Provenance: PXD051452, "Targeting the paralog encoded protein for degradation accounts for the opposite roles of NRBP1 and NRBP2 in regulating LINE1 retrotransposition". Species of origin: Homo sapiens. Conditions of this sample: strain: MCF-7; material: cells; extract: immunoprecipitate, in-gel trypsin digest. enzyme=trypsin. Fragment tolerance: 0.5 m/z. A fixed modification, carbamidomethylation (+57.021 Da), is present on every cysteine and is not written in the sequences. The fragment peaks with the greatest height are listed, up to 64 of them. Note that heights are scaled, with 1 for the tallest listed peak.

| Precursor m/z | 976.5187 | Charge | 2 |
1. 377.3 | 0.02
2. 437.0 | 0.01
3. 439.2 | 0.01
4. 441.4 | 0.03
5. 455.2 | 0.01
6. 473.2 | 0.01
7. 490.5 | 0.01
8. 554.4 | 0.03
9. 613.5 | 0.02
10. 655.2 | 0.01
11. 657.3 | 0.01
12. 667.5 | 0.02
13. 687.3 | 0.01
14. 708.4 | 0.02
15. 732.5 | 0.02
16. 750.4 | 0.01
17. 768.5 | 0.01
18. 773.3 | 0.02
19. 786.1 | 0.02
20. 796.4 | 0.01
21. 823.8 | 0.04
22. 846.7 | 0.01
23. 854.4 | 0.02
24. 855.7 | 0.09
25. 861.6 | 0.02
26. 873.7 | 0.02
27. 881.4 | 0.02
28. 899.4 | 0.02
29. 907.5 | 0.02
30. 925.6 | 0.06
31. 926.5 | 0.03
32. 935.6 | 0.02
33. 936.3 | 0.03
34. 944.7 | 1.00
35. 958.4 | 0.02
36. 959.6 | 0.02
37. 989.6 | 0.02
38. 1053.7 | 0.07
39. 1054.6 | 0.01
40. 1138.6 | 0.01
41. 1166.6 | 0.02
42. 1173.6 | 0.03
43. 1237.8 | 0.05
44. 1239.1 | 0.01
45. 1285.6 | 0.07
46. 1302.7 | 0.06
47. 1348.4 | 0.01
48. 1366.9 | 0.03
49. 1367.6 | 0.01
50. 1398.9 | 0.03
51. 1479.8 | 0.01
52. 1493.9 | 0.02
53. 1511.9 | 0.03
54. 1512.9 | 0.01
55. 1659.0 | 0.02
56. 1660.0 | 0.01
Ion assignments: 441.4 [y3], 554.4 [y4], 667.5 [y5], 925.6 [y7], 1053.7 [y8], 1237.8 [y10], 1366.9 [y11], 855.7 [y14^2+], 899.4 [b8], 1285.6 [b11], 1398.9 [b12], 1511.9 [b13], 926.5 [y7 isotope], 1054.6 [y8 isotope], 1512.9 [b13 isotope]
Sequence: LETEIEALKEELLFM(ox)K
Confidence: very high, 99%
Formula: C88H146N18O29S
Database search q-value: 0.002
Source protein: Keratin, type I cytoskeletal 18 (KRT18, P05783)
Protein positions: 199-214
Species: Homo sapiens
Measured neutral mass: 1951.023 Da
Termini: one end was not made by the enzyme
Order not fixed by the main ion series: L1-E2, T3-I5, A7-L8, F14-K16